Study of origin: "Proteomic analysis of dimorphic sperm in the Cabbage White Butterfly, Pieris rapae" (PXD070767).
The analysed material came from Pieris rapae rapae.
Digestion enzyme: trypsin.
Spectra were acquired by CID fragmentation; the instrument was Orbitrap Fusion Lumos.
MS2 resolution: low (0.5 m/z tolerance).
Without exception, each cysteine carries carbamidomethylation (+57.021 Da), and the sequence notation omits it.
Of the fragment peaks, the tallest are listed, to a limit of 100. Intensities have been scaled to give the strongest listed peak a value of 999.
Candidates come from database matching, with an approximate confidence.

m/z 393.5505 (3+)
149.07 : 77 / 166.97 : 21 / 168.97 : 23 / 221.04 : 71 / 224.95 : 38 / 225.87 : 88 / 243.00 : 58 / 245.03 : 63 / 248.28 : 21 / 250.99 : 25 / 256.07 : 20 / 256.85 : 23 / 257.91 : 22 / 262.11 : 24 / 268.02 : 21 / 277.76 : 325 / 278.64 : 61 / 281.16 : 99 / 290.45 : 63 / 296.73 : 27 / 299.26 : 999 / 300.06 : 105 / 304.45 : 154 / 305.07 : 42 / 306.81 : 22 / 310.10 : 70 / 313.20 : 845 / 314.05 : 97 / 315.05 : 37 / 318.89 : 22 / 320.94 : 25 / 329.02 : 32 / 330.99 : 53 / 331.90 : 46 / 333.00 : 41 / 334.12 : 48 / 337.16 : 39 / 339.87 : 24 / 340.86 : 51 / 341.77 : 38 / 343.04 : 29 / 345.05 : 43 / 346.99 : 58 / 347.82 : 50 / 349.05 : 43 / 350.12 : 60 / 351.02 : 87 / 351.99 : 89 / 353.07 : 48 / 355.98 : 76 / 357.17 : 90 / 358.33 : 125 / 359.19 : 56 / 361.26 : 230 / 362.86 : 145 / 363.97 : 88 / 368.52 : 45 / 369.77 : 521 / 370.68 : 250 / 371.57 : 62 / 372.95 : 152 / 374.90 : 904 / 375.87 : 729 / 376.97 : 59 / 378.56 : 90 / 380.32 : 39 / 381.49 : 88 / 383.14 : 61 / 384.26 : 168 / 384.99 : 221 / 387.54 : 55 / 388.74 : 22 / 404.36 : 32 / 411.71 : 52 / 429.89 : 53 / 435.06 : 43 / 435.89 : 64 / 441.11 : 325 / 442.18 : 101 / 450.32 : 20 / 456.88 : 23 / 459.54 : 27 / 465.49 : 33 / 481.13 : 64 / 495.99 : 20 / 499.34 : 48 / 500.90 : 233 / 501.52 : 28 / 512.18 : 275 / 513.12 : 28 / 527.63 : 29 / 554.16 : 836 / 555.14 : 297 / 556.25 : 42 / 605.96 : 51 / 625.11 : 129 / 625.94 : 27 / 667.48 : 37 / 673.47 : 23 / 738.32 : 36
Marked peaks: [(310.10, "y2 +YK"), (441.11, "y3 +M"), (554.16, "y4 +L"), (277.76, "y4^2+"), (512.18, "b4"), (625.11, "b5 +L"), (313.20, "b5^2+"), (738.32, "b6 +L"), (369.77, "b6^2+"), (442.18, "y3 iso1"), (513.12, "b4 iso1"), (555.14, "y4 iso1"), (625.94, "b5 iso1")]
Shortlist:
1. FHNLLLMYK (moderate)
Measured neutral mass: 1177.630 Da